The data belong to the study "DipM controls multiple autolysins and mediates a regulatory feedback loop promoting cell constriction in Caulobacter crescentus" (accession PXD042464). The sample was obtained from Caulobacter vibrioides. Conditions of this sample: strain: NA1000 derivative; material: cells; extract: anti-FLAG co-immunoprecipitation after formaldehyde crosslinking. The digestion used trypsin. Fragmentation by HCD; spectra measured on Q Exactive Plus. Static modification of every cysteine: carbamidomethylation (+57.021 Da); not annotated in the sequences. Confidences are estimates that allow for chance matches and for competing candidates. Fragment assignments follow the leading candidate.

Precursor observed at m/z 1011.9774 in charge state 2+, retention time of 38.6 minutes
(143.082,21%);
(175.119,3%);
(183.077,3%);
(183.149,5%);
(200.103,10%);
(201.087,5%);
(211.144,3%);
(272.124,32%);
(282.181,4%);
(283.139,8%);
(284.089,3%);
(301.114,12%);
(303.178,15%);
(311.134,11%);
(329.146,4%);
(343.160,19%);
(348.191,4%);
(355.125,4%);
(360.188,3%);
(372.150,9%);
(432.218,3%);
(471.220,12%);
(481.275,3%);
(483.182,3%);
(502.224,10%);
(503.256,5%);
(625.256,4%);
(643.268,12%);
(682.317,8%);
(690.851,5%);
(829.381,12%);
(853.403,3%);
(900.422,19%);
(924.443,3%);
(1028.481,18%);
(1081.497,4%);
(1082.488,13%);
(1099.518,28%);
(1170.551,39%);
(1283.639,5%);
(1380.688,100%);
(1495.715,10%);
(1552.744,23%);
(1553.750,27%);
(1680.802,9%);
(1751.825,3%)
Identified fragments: no ion series assigned
Proposed sequence: no reliable match
Measured neutral mass: 2021.940 Da